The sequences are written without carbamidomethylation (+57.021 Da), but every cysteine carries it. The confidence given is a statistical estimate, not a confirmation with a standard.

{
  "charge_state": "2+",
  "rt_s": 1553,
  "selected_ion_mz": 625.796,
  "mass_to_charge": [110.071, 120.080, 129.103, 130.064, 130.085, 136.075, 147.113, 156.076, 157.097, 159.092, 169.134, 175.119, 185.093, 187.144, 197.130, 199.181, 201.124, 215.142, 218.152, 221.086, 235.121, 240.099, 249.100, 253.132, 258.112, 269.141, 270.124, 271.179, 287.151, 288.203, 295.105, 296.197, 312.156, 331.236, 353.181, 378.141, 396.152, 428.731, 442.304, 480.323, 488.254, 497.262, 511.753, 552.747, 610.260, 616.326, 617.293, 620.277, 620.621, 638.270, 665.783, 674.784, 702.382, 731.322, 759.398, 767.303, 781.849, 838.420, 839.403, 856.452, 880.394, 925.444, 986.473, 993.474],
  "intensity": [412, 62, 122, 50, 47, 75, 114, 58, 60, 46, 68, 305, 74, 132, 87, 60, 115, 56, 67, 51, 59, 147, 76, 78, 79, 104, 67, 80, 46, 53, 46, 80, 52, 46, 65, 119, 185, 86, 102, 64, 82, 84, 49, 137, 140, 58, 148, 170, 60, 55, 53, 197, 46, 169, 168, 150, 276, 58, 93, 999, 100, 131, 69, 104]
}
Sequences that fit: {"EQLIEECMAK": "firm"}
Molecular formula: C51H87N13O19S2
Monoisotopic mass: 1249.5683 Da
Explained intensity: 18%
Source protein: Large ribosomal subunit protein mL64 (GADD45GIP1, A1A4P4)
Species: Bos taurus
Assignments: 767.303: y6 | 240.099: b2-H2O | 552.747: y9-NH3++ | 129.103: y1-H2O | 201.124: y2-NH3 | 147.113: y1 | 993.474: y8 | 880.394: y7 | 258.112: b2 | 218.152: y2 | 353.181: b3-H2O | 638.270: y5 | 130.085: y1-NH3

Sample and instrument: The sample under study is from Bos taurus. Sample details: strain: Holstein; material: rumen epithelium. The proteins underwent trypsin digestion. Mass spectrometer: Q Exactive HF. Fragmentation method: HCD.